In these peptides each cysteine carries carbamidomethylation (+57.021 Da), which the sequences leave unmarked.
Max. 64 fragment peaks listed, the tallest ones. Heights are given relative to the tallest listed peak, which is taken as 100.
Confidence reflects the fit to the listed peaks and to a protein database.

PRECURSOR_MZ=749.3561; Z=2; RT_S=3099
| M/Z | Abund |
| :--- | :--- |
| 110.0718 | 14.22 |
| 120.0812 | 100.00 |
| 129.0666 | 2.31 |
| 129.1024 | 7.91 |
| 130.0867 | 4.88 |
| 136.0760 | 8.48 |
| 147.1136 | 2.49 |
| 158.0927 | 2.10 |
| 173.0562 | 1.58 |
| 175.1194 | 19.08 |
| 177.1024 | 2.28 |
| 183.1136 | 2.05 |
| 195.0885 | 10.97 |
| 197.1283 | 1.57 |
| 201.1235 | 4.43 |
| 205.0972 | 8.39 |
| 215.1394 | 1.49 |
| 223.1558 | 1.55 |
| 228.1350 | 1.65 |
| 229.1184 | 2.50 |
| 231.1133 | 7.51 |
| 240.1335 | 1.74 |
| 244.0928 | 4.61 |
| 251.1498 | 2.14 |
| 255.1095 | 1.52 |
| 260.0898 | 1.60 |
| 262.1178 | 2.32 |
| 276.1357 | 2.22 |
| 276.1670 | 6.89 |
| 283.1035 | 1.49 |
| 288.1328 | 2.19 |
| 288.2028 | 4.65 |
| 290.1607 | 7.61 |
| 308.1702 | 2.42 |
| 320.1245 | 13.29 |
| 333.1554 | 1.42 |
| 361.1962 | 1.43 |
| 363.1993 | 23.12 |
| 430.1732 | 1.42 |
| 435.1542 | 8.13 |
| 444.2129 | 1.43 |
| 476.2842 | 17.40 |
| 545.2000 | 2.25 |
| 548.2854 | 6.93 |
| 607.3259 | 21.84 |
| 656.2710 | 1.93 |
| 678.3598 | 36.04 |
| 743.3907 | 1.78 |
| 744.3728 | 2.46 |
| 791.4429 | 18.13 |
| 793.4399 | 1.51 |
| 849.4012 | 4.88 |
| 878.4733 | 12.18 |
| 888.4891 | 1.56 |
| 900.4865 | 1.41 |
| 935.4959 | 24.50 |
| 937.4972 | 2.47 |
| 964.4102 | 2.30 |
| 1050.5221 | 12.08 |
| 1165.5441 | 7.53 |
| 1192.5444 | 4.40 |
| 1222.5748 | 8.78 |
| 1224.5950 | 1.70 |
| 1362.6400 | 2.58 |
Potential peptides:
  GAFGDDGSLAMLSTR (99%)
Elemental formula: C62H100N18O23S | Calculated monoisotopic mass: 1496.6929 Da | Share of listed intensity explained: 73% | Backbone bonds with an ion: 13 of 14 | Protein: Hexokinase-3 (HK3, P52790)
Fragment assignments: [(120.0812, "F immonium"), (129.0666, "b(2)"), (158.0927, "y(1)-NH3"), (173.0562, "int GD"), (175.1194, "y(1)"), (177.1024, "int FG-CO"), (183.1136, "int SL-H2O"), (201.1235, "int SL"), (205.0972, "int FG"), (260.0898, "int DGS"), (276.1357, "b(3)"), (276.1670, "y(2)"), (320.1245, "int FGD"), (333.1554, "b(4)"), (363.1993, "y(3)"), (430.1732, "b(5)-H2O"), (435.1542, "int FGDD"), (476.2842, "y(4)"), (545.2000, "b(6)-H2O"), (607.3259, "y(5)"), (678.3598, "y(6)"), (791.4429, "y(7)"), (878.4733, "y(8)"), (935.4959, "y(9)"), (1050.5221, "y(10)"), (1165.5441, "y(11)"), (1222.5748, "y(12)")]

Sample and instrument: Sample organism: Homo sapiens. Fragmentation technique: HCD.